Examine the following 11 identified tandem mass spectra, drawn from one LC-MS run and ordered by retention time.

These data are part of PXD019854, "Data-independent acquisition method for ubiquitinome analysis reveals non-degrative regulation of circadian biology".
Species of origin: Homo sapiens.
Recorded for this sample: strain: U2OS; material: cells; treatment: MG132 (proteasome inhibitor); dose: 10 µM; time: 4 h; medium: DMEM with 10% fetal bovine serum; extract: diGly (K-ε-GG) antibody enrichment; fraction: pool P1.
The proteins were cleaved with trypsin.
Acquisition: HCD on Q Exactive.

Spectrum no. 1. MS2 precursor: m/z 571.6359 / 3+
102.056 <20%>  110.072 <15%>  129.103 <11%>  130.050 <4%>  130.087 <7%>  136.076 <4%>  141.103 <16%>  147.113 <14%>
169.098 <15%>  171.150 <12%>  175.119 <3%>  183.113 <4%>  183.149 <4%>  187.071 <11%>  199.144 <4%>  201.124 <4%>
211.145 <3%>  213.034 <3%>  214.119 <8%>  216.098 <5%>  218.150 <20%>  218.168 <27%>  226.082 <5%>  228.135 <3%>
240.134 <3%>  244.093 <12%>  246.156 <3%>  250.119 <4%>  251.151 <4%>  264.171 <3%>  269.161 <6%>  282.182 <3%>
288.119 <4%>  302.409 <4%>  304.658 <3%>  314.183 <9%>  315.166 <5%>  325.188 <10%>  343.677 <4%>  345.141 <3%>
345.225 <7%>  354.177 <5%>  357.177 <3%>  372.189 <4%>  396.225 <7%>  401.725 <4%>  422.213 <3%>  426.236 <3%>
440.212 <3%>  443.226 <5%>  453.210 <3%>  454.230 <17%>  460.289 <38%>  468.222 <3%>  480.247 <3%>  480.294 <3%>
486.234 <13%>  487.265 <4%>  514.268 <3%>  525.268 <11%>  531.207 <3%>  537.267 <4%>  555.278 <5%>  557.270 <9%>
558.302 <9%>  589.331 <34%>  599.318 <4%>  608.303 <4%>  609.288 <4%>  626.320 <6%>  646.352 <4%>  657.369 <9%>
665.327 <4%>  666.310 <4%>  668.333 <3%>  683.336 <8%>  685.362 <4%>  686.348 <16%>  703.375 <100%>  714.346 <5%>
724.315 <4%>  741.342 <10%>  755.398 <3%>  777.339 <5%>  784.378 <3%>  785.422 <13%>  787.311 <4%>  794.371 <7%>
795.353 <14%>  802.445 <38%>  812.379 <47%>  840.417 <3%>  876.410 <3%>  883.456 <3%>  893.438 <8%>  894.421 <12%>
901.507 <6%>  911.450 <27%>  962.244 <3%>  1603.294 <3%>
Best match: APLNETGEVVNEK(+114.04)AK
Confidence in the match: 0.90
Also possible: none found
Ions assigned:
147.11	y(1)
218.15	y(2)
460.29	y(3)
589.33	y(4)
703.38	y(5)
802.45	y(6)
401.73	y(6)^2
901.51	y(7)
169.10	b(2)
282.18	b(3)
396.23	b(4)
525.27	b(5)
626.32	b(6)
683.34	b(7)
812.38	b(8)
911.45	b(9)
129.10	y(1)-H2O
130.09	y(1)-NH3
201.12	y(2)-NH3
685.36	y(5)-H2O
686.35	y(5)-NH3
343.68	y(5)-NH3^2
785.42	y(6)-NH3
264.17	b(3)-H2O
608.30	b(6)-H2O
609.29	b(6)-NH3
665.33	b(7)-H2O
666.31	b(7)-NH3
794.37	b(8)-H2O
795.35	b(8)-NH3
893.44	b(9)-H2O
894.42	b(9)-NH3
141.10	a(2)
883.46	a(9)
171.15	int VV-CO
183.15	int PL-CO
187.07	int GE
199.14	int VV
211.15	int PL
214.12	int VN
216.10	int NE-CO
226.08	int NE-H2O
228.14	int LN
244.09	int NE
288.12	int ETG
314.18	int K(+114.04)A
325.19	int PLN
345.14	int NET
354.18	int EK(+114.04)-H2O
357.18	int LNE
372.19	int EK(+114.04)
443.23	int EK(+114.04)A
454.23	int PLNE
468.22	int NEK(+114.04)-H2O
486.23	int NEK(+114.04)
555.28	int PLNET
557.27	int NEK(+114.04)A
102.06	Imm-E

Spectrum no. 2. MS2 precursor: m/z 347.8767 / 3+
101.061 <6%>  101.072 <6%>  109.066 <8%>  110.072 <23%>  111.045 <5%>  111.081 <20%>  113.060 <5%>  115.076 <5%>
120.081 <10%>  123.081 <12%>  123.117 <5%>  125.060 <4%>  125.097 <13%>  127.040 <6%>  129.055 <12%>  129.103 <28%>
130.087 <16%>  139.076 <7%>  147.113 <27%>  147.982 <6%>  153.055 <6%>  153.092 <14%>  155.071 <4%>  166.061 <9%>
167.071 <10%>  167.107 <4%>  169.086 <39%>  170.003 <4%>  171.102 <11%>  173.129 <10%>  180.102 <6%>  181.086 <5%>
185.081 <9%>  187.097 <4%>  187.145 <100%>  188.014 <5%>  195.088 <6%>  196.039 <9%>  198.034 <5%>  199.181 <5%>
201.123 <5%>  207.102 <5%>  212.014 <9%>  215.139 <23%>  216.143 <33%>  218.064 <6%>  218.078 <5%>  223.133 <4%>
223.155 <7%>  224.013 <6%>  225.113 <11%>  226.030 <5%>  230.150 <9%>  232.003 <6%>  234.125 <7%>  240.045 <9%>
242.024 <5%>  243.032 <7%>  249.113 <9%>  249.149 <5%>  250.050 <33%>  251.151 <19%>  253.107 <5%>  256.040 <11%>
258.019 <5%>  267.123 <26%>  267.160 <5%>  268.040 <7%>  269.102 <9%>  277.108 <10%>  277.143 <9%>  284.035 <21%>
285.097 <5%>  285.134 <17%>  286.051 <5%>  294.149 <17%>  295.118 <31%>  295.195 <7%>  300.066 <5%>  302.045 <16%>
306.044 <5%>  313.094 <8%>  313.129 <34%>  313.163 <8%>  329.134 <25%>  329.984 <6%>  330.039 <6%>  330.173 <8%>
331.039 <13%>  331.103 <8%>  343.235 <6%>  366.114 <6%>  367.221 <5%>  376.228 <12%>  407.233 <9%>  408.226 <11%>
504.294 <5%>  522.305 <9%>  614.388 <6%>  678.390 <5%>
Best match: LLHGTLIM(+15.99)K
Confidence in the match: 0.90
Also possible: none found
Ions assigned:
147.11	y(1)
294.15	y(2)
407.23	y(3)
678.39	y(6)
408.23	y(7)^2
522.31	b(5)
129.10	y(1)-H2O
130.09	y(1)-NH3
230.15	y(2)-CH4SO
343.24	y(3)-CH4SO
614.39	y(6)-CH4SO
376.23	y(7)-CH4SO^2
504.29	b(5)-H2O
199.18	a(2)
110.07	Imm-H

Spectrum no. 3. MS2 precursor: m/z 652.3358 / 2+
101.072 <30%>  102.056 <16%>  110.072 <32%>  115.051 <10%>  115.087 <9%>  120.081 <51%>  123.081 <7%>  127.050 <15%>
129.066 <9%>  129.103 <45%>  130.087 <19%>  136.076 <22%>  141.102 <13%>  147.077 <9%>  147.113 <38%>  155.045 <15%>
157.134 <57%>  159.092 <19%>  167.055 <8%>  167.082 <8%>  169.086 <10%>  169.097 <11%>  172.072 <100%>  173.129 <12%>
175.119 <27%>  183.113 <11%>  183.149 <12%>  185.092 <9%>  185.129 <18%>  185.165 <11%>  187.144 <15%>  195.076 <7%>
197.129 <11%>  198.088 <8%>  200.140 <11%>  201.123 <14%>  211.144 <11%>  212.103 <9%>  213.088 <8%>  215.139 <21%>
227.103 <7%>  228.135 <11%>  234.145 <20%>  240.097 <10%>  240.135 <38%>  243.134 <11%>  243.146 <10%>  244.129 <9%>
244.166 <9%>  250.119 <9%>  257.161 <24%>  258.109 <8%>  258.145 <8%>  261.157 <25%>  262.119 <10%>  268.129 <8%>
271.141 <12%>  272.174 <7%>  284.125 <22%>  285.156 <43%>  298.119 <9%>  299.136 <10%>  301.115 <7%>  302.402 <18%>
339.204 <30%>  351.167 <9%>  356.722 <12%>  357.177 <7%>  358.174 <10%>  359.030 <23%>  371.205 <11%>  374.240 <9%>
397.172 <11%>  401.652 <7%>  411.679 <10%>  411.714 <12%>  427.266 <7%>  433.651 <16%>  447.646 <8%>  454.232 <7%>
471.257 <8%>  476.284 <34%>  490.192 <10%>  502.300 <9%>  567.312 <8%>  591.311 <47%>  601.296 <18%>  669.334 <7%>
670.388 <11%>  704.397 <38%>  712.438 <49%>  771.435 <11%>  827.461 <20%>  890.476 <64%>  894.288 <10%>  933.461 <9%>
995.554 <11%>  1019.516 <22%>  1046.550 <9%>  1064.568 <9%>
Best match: GNLEWLDK(+114.04)SK
Confidence in the match: 0.99
Also possible: none found
Ions assigned:
147.11	y(1)
234.15	y(2)
476.28	y(3)
591.31	y(4)
704.40	y(5)
890.48	y(6)
1019.52	y(7)
172.07	b(2)
285.16	b(3)
129.10	y(1)-H2O
130.09	y(1)-NH3
155.05	b(2)-NH3
268.13	b(3)-NH3
397.17	b(4)-NH3
257.16	a(3)
357.18	int NLE
471.26	int LDK(+114.04)
102.06	Imm-E
159.09	Imm-W

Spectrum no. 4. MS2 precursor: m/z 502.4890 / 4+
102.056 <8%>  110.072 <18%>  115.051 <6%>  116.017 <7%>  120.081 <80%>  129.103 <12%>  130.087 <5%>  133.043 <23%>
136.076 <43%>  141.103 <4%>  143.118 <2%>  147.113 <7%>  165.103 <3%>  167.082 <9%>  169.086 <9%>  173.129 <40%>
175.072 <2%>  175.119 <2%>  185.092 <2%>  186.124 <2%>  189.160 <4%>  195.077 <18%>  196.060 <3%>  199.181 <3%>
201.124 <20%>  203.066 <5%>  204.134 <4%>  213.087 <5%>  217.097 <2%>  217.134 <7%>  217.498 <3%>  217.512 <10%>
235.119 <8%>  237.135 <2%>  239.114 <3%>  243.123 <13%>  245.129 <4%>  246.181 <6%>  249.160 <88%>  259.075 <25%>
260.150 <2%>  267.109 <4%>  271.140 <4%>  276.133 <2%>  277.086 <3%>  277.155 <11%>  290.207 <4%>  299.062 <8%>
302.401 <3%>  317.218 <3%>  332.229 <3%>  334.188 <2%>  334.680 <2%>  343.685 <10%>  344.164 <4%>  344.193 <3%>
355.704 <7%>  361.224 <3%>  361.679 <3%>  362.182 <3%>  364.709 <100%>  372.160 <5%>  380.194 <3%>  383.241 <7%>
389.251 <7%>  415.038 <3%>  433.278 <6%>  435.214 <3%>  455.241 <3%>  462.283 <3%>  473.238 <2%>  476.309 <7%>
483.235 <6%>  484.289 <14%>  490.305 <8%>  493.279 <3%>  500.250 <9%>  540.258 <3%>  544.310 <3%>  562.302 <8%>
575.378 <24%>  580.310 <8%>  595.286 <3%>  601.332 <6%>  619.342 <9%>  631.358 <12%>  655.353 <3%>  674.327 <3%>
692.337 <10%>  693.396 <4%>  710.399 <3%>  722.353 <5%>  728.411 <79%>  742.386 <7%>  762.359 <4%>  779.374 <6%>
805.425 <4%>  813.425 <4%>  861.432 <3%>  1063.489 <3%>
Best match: EM(+15.99)LPHVGVSDFC(+57.02)ETK(+114.04)K
Confidence in the match: 0.99
Also possible: none found
Ions assigned:
147.11	y(1)
389.25	y(2)
490.31	y(3)
619.34	y(4)
779.37	y(5)
692.34	y(11)^2
277.09	b(2)
362.18	b(6)^2
129.10	y(1)-H2O
130.09	y(1)-NH3
601.33	y(4)-H2O
213.09	b(2)-CH4SO
259.08	b(2)-H2O
372.16	b(3)-H2O
762.36	b(7)-H2O
861.43	b(8)-H2O
1063.49	b(10)-H2O
102.06	a(1)
334.19	int PHV
473.24	int ETK(+114.04)
110.07	Imm-H
120.08	Imm-F
133.04	Imm-C(cam)
Apparently also in the isolation window: HELLSLASSNHLGK/3 at m/z 502.61, with y(2) 204.13, b(2) 267.11, y(3) 317.22, b(3) 380.19, b(4) 493.28, b(5) 580.31, y(6) 655.35, b(6) 693.40, y(7) 742.39, y(8) 813.43

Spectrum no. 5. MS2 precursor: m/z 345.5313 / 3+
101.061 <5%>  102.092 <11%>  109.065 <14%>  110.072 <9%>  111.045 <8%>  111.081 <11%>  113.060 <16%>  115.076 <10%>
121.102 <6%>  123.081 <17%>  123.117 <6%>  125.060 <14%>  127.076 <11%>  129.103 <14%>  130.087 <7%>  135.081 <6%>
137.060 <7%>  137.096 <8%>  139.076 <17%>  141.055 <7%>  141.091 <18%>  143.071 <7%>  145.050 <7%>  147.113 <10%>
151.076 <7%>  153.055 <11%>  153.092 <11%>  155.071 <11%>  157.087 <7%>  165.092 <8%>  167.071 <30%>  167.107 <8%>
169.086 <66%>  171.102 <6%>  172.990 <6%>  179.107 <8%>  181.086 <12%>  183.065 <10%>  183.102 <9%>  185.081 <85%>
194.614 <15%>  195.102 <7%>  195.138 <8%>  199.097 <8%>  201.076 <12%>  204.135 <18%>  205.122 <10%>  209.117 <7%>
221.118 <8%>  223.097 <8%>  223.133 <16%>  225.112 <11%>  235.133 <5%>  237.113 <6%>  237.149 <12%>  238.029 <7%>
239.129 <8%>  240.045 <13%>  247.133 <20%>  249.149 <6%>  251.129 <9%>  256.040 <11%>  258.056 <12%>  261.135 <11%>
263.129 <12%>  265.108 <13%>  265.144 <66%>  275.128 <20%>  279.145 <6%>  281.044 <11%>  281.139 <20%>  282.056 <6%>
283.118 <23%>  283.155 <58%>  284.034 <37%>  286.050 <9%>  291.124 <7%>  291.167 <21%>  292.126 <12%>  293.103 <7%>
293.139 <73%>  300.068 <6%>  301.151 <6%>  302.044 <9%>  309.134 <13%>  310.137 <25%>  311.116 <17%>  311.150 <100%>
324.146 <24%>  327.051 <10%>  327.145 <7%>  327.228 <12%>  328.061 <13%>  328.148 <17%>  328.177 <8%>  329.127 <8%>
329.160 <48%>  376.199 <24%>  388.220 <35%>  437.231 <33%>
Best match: WHIPIPSGK
Confidence in the match: 0.90
Also possible: none found
Ions assigned:
147.11	y(1)
204.14	y(2)
291.17	y(3)
388.22	y(4)
194.61	y(4)^2
324.15	b(2)
437.23	b(3)
129.10	y(1)-H2O
130.09	y(1)-NH3
110.07	Imm-H

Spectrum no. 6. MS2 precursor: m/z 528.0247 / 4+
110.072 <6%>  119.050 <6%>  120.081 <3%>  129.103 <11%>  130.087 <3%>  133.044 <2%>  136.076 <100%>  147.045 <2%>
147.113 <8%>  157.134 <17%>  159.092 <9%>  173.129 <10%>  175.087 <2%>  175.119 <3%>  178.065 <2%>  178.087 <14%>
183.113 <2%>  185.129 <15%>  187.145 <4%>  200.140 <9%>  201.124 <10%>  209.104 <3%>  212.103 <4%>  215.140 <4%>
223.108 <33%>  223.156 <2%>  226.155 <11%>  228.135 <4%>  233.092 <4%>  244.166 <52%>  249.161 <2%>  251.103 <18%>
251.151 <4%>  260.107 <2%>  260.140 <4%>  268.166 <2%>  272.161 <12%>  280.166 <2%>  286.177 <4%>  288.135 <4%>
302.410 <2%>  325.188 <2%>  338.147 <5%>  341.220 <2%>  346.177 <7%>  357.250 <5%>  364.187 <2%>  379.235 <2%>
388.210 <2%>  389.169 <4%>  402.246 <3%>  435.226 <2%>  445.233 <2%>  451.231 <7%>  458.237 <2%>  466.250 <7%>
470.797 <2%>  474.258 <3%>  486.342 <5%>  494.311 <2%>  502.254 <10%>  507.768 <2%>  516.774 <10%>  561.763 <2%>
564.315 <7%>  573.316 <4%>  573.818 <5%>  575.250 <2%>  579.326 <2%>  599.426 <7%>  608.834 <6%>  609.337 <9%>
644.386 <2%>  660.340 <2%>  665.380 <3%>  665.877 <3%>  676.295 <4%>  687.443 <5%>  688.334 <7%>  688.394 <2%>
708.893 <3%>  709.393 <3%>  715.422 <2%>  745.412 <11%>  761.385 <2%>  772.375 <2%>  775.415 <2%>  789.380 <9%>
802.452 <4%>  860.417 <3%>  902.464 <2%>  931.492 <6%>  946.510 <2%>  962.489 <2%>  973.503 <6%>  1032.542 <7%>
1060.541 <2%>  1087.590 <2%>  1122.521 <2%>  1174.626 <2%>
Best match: AHEILPNLVC(+57.02)C(+57.02)SAK(+114.04)NLR
Confidence in the match: 0.90
Also possible: none found
Ions assigned:
175.12	y(1)
402.25	y(3)
644.39	y(4)
715.42	y(5)
802.45	y(6)
962.49	y(7)
1122.52	y(8)
561.76	y(8)^2
209.10	b(2)
338.15	b(3)
451.23	b(4)
564.32	b(5)
775.42	b(7)
388.21	b(7)^2
110.07	Imm-H
133.04	Imm-C(cam)

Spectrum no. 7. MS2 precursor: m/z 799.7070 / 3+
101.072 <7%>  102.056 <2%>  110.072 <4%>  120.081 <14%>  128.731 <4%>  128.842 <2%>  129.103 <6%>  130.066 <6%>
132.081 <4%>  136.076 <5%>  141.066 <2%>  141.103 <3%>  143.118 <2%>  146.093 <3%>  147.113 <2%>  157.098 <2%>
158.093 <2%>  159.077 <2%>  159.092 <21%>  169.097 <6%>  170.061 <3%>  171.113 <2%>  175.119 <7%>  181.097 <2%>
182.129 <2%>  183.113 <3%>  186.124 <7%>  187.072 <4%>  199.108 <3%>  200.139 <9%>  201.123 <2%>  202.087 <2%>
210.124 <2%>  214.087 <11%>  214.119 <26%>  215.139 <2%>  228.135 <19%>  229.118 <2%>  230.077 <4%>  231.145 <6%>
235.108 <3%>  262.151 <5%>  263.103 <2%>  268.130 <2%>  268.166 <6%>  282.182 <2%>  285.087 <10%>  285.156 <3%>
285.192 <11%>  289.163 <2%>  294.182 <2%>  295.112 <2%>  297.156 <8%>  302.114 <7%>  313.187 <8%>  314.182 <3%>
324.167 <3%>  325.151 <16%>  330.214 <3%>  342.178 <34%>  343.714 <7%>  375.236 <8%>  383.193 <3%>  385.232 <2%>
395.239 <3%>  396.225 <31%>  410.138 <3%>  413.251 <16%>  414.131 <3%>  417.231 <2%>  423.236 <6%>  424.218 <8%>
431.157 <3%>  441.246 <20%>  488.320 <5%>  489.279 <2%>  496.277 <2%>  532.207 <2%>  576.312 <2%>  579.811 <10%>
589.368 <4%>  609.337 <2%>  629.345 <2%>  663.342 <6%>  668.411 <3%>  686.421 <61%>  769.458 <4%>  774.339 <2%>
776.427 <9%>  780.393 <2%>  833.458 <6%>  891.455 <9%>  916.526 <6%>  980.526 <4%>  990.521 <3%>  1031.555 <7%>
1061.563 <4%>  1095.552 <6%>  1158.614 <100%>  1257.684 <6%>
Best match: WDETK(+114.04)GEDNIDFM(+15.99)PTILSR
Confidence in the match: 0.99
Also possible: none found
Ions assigned:
175.12	y(1)
262.15	y(2)
375.24	y(3)
488.32	y(4)
589.37	y(5)
686.42	y(6)
343.71	y(6)^2
833.46	y(7)
417.23	y(7)^2
980.53	y(8)
1095.55	y(9)
302.11	b(2)
431.16	b(3)
532.21	b(4)
774.34	b(5)
158.09	y(1)-NH3
668.41	y(6)-H2O
769.46	y(7)-CH4SO
385.23	y(7)-CH4SO^2
916.53	y(8)-CH4SO
1031.56	y(9)-CH4SO
410.14	int DFM(+15.99)
102.06	Imm-E
120.08	Imm-F
159.09	Imm-W
Apparently also in the isolation window: GGVQVPAVDISSSLGGR/2 at m/z 799.93, with b(3) 214.12, y(3) 289.16, b(4) 342.18, b(5) 441.25, y(5) 489.28, y(6) 576.31, b(7) 609.34, y(7) 663.34, y(8) 776.43, y(9) 891.46, y(10) 990.52, y(11) 1061.56, y(12) 1158.61, y(13) 1257.68

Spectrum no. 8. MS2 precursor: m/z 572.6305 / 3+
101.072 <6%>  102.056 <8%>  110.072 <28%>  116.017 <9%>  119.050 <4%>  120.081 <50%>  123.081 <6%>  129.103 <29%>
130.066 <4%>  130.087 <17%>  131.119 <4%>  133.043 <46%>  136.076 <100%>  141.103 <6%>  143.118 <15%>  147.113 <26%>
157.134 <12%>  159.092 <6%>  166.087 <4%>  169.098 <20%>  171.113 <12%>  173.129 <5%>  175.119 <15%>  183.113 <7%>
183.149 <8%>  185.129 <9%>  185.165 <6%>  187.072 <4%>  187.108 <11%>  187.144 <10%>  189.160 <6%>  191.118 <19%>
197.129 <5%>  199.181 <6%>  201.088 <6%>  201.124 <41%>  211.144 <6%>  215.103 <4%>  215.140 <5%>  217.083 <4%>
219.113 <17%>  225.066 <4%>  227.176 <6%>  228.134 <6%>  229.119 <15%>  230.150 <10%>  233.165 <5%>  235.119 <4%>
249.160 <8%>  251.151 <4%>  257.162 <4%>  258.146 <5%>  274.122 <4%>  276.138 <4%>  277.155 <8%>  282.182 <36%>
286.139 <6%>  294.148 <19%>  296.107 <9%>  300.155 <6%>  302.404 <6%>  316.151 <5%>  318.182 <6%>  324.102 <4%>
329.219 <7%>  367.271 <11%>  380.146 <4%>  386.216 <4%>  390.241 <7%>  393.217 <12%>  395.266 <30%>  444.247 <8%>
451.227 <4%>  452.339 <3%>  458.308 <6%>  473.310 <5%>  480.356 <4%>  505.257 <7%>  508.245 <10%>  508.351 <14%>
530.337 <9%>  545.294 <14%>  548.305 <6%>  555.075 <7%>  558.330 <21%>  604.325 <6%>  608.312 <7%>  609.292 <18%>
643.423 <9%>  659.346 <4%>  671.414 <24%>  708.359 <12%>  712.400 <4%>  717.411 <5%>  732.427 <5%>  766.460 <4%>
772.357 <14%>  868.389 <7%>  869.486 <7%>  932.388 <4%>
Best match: IPAILYLC(+57.02)YTDVM(+15.99)K
Confidence in the match: 0.99
Also possible: none found
Ions assigned:
147.11	y(1)
294.15	y(2)
393.22	y(3)
508.25	y(4)
609.29	y(5)
772.36	y(6)
932.39	y(7)
211.14	b(2)
282.18	b(3)
395.27	b(4)
508.35	b(5)
671.41	b(6)
129.10	y(1)-H2O
130.09	y(1)-NH3
230.15	y(2)-CH4SO
276.14	y(2)-H2O
329.22	y(3)-CH4SO
444.25	y(4)-CH4SO
545.29	y(5)-CH4SO
708.36	y(6)-CH4SO
868.39	y(7)-CH4SO
183.15	a(2)
367.27	a(4)
480.36	a(5)
643.42	a(6)
316.15	int TDV
380.15	int YTD
390.24	int ILY
558.33	int PAILY
133.04	Imm-C(cam)
136.08	Imm-Y

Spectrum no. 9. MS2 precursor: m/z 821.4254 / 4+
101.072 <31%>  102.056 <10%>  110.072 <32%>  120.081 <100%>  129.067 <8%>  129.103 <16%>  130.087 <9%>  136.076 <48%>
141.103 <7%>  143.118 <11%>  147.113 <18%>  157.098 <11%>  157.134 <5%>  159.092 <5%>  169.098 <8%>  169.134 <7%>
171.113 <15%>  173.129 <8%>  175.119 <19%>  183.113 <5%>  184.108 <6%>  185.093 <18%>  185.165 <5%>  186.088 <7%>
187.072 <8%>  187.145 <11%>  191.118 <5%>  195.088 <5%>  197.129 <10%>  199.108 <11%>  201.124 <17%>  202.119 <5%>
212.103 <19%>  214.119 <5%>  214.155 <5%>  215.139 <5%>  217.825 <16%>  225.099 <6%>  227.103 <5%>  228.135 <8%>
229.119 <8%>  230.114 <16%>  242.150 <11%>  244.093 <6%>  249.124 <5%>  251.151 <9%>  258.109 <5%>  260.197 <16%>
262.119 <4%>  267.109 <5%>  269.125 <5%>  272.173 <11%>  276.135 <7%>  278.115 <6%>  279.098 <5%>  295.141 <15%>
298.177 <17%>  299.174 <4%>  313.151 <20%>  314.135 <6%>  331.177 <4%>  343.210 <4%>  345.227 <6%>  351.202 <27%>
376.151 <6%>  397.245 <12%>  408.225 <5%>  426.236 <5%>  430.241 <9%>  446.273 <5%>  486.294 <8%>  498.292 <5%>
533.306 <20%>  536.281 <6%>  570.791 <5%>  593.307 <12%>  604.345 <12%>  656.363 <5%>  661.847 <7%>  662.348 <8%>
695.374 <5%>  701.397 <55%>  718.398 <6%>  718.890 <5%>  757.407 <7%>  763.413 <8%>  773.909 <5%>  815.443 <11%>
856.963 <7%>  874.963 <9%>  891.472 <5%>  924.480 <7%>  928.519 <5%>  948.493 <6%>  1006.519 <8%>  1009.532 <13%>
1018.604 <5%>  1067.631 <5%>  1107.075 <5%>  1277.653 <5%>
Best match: TPVVTGTGPNFSLGELQGHLAYDLNPASTGLR
Confidence in the match: 0.99
Also possible: none found
Ions assigned:
175.12	y(1)
345.23	y(3)
446.27	y(4)
533.31	y(5)
604.35	y(6)
701.40	y(7)
351.20	y(7)^2
815.44	y(8)
408.23	y(8)^2
928.52	y(9)
1277.65	y(12)
1006.52	y(19)^2
199.11	b(2)
298.18	b(3)
397.25	b(4)
498.29	b(5)
656.36	b(7)
924.48	b(10)
695.37	b(8)-H2O
171.11	a(2)
141.10	int PA-CO
169.10	int PA
169.13	int PV-CO
173.13	int VT-CO
183.11	int VT-H2O
184.11	int PN-CO
186.09	int QG
187.07	int GE
195.09	int GH
197.13	int PV
201.12	int VT
212.10	int PN
214.16	int LQ-CO
228.14	int LN
229.12	int DL
242.15	int LQ
251.15	int HL
262.12	int NF
269.13	int GPN
279.10	int YD
299.17	int LQG
313.15	int GTGP
101.07	Imm-Q
102.06	Imm-E
110.07	Imm-H
120.08	Imm-F
136.08	Imm-Y

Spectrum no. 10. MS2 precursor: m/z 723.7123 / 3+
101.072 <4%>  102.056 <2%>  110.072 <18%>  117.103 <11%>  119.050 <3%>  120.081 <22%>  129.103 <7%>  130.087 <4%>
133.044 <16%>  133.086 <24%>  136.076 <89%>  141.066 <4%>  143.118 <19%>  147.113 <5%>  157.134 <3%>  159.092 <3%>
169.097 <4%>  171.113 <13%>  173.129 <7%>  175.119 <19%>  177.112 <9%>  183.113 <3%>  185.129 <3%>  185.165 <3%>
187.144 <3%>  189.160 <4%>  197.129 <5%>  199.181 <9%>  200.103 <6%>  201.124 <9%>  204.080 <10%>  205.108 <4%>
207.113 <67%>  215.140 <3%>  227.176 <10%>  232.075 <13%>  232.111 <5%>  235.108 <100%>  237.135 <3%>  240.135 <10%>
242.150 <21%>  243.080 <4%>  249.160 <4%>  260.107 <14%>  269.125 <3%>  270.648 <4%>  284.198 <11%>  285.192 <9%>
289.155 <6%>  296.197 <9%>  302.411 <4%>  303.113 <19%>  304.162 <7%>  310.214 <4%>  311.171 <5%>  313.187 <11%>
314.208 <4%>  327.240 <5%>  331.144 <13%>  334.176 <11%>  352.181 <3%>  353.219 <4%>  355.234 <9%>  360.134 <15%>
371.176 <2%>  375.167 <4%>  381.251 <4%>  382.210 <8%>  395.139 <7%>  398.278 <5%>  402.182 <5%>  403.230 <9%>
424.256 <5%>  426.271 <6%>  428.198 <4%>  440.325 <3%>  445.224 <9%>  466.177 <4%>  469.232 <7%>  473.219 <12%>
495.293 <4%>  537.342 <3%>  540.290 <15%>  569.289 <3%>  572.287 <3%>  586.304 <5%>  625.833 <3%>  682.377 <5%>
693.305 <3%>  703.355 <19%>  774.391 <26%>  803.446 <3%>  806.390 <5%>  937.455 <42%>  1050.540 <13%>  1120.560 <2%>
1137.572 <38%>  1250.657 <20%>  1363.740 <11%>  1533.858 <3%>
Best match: YAVC(+57.02)AAGILLSIYAYHVER
Confidence in the match: 0.99
Also possible: none found
Ions assigned:
175.12	y(1)
304.16	y(2)
403.23	y(3)
540.29	y(4)
270.65	y(4)^2
703.36	y(5)
352.18	y(5)^2
774.39	y(6)
937.46	y(7)
469.23	y(7)^2
1050.54	y(8)
1137.57	y(9)
569.29	y(9)^2
1250.66	y(10)
625.83	y(10)^2
1363.74	y(11)
682.38	y(11)^2
1533.86	y(13)
235.11	b(2)
334.18	b(3)
693.31	b(7)
806.39	b(8)
207.11	a(2)
143.12	int AV-CO
171.11	int AV
173.13	int LS-CO
183.11	int LS-H2O
199.18	int IL-CO
200.10	int AAG
201.12	int LS
204.08	int C(+57.02)A-CO
227.18	int IL
232.08	int C(+57.02)A
232.11	int VC(+57.02)-CO
237.14	int HV
242.15	int AGI
260.11	int VC(+57.02)
284.20	int GIL
296.20	int LLS-H2O
303.11	int C(+57.02)AA
313.19	int AAGI
314.21	int LLS
331.14	int AVC(+57.02)
355.23	int AGIL
360.13	int C(+57.02)AAG
402.18	int AVC(+57.02)A
102.06	Imm-E
110.07	Imm-H
133.04	Imm-C(cam)
136.08	Imm-Y

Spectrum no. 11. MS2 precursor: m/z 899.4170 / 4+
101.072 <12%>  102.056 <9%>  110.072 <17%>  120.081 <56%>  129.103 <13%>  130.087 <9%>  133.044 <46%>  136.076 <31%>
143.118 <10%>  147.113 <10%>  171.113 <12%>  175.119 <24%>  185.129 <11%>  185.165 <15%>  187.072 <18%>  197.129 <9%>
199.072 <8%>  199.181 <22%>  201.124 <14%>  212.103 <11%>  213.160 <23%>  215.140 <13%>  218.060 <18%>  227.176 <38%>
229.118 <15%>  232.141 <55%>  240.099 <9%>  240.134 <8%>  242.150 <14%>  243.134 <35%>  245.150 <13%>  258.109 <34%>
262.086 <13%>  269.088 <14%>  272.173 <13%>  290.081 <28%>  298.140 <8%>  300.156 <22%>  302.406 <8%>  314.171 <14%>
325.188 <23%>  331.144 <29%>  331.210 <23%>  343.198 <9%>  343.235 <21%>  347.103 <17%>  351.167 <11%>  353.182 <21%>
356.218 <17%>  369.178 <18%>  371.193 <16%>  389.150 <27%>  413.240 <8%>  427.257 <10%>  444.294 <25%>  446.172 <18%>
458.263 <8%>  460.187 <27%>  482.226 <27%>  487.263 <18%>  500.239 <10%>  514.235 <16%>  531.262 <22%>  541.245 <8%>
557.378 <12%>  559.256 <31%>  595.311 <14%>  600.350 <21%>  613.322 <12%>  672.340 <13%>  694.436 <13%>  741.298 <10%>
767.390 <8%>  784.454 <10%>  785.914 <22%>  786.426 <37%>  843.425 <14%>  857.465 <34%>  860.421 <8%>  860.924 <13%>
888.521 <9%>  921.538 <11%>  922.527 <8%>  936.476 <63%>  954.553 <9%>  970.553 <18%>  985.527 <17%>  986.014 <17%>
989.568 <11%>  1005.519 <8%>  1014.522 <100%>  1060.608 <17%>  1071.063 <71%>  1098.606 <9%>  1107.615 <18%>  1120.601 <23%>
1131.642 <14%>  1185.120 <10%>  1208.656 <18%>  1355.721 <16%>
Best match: EGALELLADLC(+57.02)ENM(+15.99)DNAADFC(+57.02)QLSGM(+15.99)HLLVGR
Confidence in the match: 0.90
Also possible: none found
Ions assigned:
175.12	y(1)
232.14	y(2)
331.21	y(3)
444.29	y(4)
557.38	y(5)
694.44	y(6)
985.53	y(9)
1098.61	y(10)
767.39	y(13)^2
860.42	y(15)^2
187.07	b(2)
258.11	b(3)
371.19	b(4)
500.24	b(5)
613.32	b(6)
1208.66	y(11)-H2O
240.10	b(3)-H2O
353.18	b(4)-H2O
482.23	b(5)-H2O
595.31	b(6)-H2O
102.06	a(1)
343.20	a(4)
242.15	int GAL
300.16	int LAD
314.17	int ALE
356.22	int LEL
389.15	int DLC(+57.02)
413.24	int LLAD
427.26	int ALEL
460.19	int ADLC(+57.02)
101.07	Imm-Q
110.07	Imm-H
120.08	Imm-F
133.04	Imm-C(cam)
860.92	y(15)^2 iso1